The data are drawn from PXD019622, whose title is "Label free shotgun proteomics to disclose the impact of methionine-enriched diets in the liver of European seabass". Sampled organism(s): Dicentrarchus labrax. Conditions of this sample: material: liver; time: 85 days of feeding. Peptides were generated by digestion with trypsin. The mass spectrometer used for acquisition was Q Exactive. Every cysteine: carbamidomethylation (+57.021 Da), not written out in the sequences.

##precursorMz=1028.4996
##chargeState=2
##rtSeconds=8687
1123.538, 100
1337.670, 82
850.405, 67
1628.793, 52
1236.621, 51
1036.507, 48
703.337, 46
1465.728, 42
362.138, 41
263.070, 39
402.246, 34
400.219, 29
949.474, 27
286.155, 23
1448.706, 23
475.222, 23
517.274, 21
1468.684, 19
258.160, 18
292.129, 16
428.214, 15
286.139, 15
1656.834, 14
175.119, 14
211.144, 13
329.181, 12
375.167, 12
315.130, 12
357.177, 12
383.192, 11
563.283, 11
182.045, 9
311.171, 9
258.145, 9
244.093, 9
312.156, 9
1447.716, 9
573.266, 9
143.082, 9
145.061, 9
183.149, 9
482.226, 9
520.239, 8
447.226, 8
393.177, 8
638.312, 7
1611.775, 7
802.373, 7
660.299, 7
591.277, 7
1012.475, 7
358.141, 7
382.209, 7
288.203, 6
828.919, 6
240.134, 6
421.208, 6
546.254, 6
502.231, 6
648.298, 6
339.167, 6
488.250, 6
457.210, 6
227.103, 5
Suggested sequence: AAN(deam)GIYQTLSSVFGEDNIR
How sure: 98%
Molecular formula: C89H138N24O32
Calculated monoisotopic mass: 2054.9909 Da
Source protein: BRI3-binding protein (bri3bp, A0A8C4GU39)
Organism: Dicentrarchus labrax
Observed mass: 2054.985 Da
Stretches of unproven order: N3-G4, G14-E15
Peak labels: 1123.538: y_10+ | 1337.670: y_12+ | 850.405: y_7+ | 1628.793: y_14+ | 1236.621: y_11+ | 1036.507: y_9+ | 703.337: y_6+ | 1465.728: y_13+ | 402.246: y_3+ | 400.219: a_5+ | 949.474: y_8+ | 1448.706: y_13-NH3+ | 517.274: y_4+ | 292.129: internal YQ | 428.214: b_5+ | 286.139: internal N(deam)GI | 175.119: y_1+ | 375.167: internal YQT-H2O | 315.130: b_4+ | 357.177: internal AN(deam)GI | 563.283: a_6+ | 244.093: internal AN(deam)G | 1447.716: y_13-H2O+ | 573.266: b_6-H2O+ | 143.082: b_2+ | 393.177: internal YQT | 1611.775: y_14-NH3+ | 802.373: b_8-H2O+ | 591.277: b_6+ | 288.203: y_2+ | 421.208: internal SSVF